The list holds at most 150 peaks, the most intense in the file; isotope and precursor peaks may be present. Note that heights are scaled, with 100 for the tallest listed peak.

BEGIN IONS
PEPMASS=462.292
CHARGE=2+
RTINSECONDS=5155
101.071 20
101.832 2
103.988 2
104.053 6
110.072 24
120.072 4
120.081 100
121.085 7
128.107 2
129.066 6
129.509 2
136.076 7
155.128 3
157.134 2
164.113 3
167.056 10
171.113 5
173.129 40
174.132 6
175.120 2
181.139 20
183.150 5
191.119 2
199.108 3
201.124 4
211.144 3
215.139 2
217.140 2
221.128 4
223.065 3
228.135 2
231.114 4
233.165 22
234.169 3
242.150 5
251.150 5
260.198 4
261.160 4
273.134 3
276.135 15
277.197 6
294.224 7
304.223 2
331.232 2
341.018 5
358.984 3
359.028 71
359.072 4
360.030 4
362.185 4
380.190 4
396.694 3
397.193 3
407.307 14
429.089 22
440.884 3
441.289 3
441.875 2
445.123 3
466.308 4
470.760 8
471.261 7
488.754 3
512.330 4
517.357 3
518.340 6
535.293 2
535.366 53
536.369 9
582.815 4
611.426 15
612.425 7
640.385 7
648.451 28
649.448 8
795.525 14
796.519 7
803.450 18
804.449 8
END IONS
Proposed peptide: GAFIQLLR(+6.02), near certain
Mods: a heavy SILAC label on R8
Elemental formula: C37[13C]6H72N12O10
Intensity explained: 47%
Protein match: Nucleolar GTP-binding protein 2 (GNL2, Q13823)
Species: Homo sapiens
Precursor neutral mass: 922.569 Da
Stretches of unproven order: G1-A2
Fragment ions:
181.139: y1
294.224: y2
407.307: y3
535.366: y4
648.451: y5
795.525: y6
129.066: b2
276.135: b3
164.113: y1-NH3
277.197: y2-NH3
517.357: y4-H2O
518.340: y4-NH3
101.071: a2
233.165: int. FI-CO
242.150: int. IQ
261.160: int. FI
120.081: imm. F
121.085: imm. F iso1
234.169: int. FI-CO iso1
536.369: y4 iso1
649.448: y5 iso1

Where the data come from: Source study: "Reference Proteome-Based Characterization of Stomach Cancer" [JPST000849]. Material from Homo sapiens was analysed. Recorded for this sample: strain: SNU-1; material: cells; health: stomach cancer; fraction: fraction 7. Cleaved with trypsin. Setup: Q Exactive, HCD.